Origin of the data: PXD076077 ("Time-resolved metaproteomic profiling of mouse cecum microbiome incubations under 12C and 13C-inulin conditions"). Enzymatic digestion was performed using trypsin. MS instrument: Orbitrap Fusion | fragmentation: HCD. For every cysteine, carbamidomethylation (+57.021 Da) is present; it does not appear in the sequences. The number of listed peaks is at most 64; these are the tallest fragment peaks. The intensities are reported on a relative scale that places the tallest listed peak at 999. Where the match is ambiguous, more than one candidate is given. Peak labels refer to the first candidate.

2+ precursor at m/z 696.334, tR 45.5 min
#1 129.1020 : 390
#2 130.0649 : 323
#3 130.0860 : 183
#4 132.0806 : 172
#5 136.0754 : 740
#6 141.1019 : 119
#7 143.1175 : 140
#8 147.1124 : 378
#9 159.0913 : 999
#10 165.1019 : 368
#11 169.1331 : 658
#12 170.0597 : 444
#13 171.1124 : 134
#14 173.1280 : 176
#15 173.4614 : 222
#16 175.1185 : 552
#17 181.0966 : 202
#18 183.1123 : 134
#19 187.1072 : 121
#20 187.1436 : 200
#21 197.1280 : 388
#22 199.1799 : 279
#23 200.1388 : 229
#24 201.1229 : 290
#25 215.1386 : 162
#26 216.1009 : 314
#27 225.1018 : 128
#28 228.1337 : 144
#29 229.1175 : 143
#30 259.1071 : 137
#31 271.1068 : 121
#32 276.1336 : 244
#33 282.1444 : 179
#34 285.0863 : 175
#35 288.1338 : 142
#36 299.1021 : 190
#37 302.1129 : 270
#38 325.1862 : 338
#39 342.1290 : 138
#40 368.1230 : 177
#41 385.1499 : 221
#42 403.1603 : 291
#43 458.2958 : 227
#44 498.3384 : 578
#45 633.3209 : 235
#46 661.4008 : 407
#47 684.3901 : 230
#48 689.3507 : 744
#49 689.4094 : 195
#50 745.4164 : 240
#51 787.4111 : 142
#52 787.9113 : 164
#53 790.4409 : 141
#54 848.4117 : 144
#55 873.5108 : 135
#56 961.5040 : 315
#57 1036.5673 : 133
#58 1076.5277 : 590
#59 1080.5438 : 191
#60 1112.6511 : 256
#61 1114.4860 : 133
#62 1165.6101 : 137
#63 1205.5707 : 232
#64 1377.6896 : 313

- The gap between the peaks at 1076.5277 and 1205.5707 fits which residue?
  Taking the difference yields 129.0430, in agreement with glutamate (E), residue mass 129.0426.

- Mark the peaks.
  175.1185 y(1) +R, 498.3384 y(4) +PLI, 661.4008 y(5) +Y, 790.4409 y(6) +E, 961.5040 y(8) +GN, 1076.5277 y(9) +D, 1205.5707 y(10) +E, 288.1338 a(2), 403.1603 a(3), 136.0754 imm Y, 159.0913 imm W

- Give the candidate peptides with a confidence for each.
    WEDGNEYPLIR [very high, 99%]
Another precursor seems to contribute: WDTIPVPDEYKEEALKR/3 at m/z 697.03, with 302.1129 b(2), 745.4164 y(6), 873.5108 y(7), 1036.5673 y(8), 1165.6101 y(9), 1377.6896 y(11)